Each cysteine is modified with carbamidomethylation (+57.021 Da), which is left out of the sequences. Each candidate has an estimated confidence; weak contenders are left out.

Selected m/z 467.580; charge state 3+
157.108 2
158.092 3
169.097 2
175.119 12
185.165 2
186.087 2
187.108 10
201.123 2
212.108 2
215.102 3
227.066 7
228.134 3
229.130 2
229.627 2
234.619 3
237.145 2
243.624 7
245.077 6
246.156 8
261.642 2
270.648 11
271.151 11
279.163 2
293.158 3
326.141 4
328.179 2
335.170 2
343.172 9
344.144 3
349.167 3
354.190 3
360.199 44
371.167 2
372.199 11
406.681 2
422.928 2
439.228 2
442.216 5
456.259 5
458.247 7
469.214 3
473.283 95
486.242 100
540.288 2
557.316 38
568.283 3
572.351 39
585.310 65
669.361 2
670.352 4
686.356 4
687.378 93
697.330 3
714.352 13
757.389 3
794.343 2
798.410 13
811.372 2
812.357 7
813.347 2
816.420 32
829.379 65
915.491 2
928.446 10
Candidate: RNTNVEDVLNAR, probability 99%
Modified residues: none | Chemical formula: C56H97N21O21 | Theoretical neutral mass: 1399.7168 Da | Explained intensity: 94% | Bonds covered: 10 of 11 | Order taken from the database: R1-N2
Peaks accounted for:
- 157.11: y1-H2O
- 158.09: y1-NH3
- 175.12: y1
- 186.09: internal NA
- 187.11: internal DV-CO
- 215.10: internal DV
- 227.07: internal ED-H2O
- 228.13: internal LN
- 229.13: y2-NH3
- 234.62: b4-H2O^2
- 237.15: y4^2
- 243.62: b4^2
- 245.08: internal ED
- 246.16: y2
- 271.15: b2
- 293.16: b5^2
- 343.17: y3-NH3
- 344.14: internal VED
- 349.17: b6-NH3^2
- 354.19: b3-H2O
- 360.20: y3
- 372.20: b3
- 406.68: b7-NH3^2
- 456.26: y4-NH3
- 458.25: y8^2
- 469.21: b4-NH3
- 473.28: y4
- 486.24: b4
- 557.32: a5
- 568.28: b5-NH3
- 572.35: y5
- 585.31: b5
- 669.36: y6-H2O
- 670.35: y6-NH3
- 686.36: a6
- 687.38: y6
- 697.33: b6-NH3
- 714.35: b6
- 798.41: y7-H2O
- 811.37: b7-H2O
- 812.36: b7-NH3
- 816.42: y7
- 829.38: b7
- 915.49: y8
- 928.45: b8

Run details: The sample was obtained from Homo sapiens. The technique used to fragment the peptides was HCD.